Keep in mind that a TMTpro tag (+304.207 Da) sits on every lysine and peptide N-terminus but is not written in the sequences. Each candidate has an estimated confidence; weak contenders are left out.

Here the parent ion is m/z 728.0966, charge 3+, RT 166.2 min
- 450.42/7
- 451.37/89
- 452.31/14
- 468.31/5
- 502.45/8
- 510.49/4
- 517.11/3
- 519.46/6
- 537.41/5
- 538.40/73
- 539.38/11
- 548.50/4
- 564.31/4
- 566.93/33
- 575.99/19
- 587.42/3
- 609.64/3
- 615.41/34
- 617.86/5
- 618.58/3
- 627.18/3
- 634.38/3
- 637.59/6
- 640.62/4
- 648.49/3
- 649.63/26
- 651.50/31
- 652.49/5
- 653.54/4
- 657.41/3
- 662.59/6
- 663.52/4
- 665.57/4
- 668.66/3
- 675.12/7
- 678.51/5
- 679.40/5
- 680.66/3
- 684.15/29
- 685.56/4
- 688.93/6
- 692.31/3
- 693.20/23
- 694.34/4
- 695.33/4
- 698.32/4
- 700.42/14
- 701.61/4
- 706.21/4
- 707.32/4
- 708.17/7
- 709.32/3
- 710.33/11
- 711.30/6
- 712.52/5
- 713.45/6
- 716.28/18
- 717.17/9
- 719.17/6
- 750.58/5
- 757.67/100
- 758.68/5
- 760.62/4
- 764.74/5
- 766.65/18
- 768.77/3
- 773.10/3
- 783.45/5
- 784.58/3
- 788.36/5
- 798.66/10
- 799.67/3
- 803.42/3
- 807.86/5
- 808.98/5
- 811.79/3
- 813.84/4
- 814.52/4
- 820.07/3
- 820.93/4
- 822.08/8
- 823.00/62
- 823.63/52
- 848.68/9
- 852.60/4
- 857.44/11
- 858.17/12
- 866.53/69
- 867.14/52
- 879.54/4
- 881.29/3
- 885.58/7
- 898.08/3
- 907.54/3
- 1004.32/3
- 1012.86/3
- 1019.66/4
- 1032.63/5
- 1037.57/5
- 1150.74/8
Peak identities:
mz,ion
451.37,y1
538.40,y2
651.50,y3
798.66,y4
885.58,y5
1032.63,y6
679.40,b3
879.54,b5
1037.57,b7
1150.74,b8
575.99,b8++
649.63,b9++
693.20,b10++
766.65,b11++
823.00,b12++
566.93,b8-H2O++
684.15,b10-H2O++
757.67,b11-H2O++
537.41,a2
539.38,y2 13C
799.67,y4 13C
Peptide matches:
- FLNSLGTIFSFISK (prob. 99%)
Modifications: only the fixed ones
Error: -0.7 ppm
Backbone bonds with an ion: 9 of 13
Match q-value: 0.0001

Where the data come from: The sample is from Homo sapiens. Conditions of this sample: strain: HEK293T; material: cultured cells; extract: AHA-labelled newly synthesized proteins, streptavidin enrichment. Proteins were proteolysed with trypsin. Fragmentation by CID; spectra measured on Orbitrap Fusion Lumos. Expect fragment mass errors of up to 0.5 m/z.